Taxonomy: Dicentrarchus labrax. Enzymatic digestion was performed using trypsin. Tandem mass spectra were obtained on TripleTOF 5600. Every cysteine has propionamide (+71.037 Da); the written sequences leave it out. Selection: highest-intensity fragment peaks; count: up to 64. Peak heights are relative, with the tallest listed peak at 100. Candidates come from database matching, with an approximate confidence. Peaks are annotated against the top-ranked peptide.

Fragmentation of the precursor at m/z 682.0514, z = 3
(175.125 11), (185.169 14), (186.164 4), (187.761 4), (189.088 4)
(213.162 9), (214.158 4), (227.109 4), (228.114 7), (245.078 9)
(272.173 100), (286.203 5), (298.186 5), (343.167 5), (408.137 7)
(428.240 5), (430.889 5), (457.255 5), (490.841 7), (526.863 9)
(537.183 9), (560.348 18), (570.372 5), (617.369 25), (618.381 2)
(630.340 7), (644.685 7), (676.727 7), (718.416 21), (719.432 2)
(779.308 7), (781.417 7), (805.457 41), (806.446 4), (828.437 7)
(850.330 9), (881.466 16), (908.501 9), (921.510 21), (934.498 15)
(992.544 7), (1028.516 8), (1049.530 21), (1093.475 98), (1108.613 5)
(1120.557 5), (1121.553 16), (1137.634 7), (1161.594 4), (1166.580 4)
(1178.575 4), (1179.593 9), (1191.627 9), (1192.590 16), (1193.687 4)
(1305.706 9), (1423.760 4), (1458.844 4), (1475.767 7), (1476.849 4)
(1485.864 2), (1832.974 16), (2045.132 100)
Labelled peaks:
805.457	y8
617.369	y6
718.416	y7
1049.530	y10
560.348	y5
934.498	y9
213.162	b2
570.372	b6
1120.557	y11
Matches:
  IVATGKGILAADESTGSVAKR	0.90
Modified residues: none
Mass error: -0.0 ppm
Backbone bonds with an ion: 9 of 20
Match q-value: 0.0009
Neutral mass: 2043.132 Da